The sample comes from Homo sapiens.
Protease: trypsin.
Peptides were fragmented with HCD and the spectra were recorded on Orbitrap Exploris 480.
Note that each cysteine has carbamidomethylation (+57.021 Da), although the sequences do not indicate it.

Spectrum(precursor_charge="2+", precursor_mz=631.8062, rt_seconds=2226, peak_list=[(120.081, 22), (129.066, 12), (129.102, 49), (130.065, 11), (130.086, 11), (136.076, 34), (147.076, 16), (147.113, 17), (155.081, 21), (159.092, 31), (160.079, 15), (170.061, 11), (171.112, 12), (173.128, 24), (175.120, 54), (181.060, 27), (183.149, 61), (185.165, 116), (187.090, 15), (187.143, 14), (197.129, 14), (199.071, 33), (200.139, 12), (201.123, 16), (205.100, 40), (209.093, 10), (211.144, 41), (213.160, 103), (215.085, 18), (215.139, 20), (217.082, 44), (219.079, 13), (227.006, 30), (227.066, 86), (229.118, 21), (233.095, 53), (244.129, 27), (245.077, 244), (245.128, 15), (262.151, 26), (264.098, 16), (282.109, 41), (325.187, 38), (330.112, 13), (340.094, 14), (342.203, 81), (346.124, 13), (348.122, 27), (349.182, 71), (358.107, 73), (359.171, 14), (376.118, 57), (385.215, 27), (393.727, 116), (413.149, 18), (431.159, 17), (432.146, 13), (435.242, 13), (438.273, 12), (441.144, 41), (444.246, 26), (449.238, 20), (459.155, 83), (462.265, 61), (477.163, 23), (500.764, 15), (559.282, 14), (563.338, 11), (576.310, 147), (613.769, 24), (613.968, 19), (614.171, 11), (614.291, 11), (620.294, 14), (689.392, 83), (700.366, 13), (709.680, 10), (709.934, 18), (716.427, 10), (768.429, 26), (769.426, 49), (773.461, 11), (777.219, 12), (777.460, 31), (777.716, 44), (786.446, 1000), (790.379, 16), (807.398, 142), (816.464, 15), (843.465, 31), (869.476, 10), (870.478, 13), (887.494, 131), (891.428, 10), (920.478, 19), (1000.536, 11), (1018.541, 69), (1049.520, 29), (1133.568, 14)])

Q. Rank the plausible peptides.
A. EDMTPLNLSSR [very strong]

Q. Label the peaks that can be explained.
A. 175.120 = y1 +R, 262.151 = y2 +S, 349.182 = y3 +S, 462.265 = y4 +L, 576.310 = y5 +N, 689.392 = y6 +L, 786.446 = y7 +P, 393.727 = y7^2+, 887.494 = y8 +T, 444.246 = y8^2+, 1018.541 = y9 +M, 1133.568 = y10 +D, 245.077 = b2 +ED, 376.118 = b3 +M, 477.163 = b4 +T, 245.128 = y2-NH3, 559.282 = y5-NH3, 768.429 = y7-H2O, 769.426 = y7-NH3, 385.215 = y7-NH3^2+, 869.476 = y8-H2O, 870.478 = y8-NH3, 435.242 = y8-H2O^2+, 1000.536 = y9-H2O, 500.764 = y9-H2O^2+, 227.066 = b2-H2O, 358.107 = b3-H2O, 459.155 = b4-H2O, 217.082 = a2, 348.122 = a3, 173.128 = internal-LS-CO, 183.149 = internal-PL-CO, 201.123 = internal-LS, 205.100 = internal-MT-CO, 211.144 = internal-PL, 215.085 = internal-MT-H2O, 233.095 = internal-MT, 325.187 = internal-PLN, 438.273 = internal-PLNL
Looks chimeric with: IVEIPFNSTNK/2 at m/z 631.34, with 147.113 = y1, 213.160 = b2, 342.203 = b3, 449.238 = y4, 807.398 = y7, 920.478 = y8, 1049.520 = y9